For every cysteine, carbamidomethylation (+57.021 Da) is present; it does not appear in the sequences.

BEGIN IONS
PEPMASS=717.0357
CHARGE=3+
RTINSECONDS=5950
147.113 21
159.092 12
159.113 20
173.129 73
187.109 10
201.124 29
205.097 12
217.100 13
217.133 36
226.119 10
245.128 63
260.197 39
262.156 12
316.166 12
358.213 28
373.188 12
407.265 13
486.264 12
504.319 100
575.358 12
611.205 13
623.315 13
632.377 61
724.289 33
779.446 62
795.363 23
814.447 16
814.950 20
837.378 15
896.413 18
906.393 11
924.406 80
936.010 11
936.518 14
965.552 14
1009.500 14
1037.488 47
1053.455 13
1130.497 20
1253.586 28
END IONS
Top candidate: TVIGDHGDEIFSVFGAPFLK
Confidence: very high
PTMs: none
Error: -1.8 ppm
Backbone bonds with an ion: 13 of 19
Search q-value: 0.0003
Observed mass: 2148.085 Da
Assigned peaks: y4 (504.319) | b9 (924.406) | a2 (173.129) | internal PF (245.128) | y7 (779.446) | y6 (632.377) | b10 (1037.488) | y2 (260.197) | internal PF-CO (217.133) | b2 (201.124) | internal PFL (358.213) | b12-H2O (1253.586) | b8 (795.363) | y1 (147.113) | internal SV-CO (159.113) | a9 (896.413) | y9 (965.552) | a10 (1009.500) | b6 (623.315) | y3 (407.265) | internal FGAP (373.188) | y5 (575.358) | internal FG (205.097) | internal APF (316.166) | b9-H2O (906.393) | internal GAP (226.119) | internal SV (187.109)

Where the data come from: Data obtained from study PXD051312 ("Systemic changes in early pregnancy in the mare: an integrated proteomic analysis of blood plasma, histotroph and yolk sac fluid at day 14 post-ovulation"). Taxonomy: Equus caballus. Digest: trypsin. The method of fragmentation was HCD.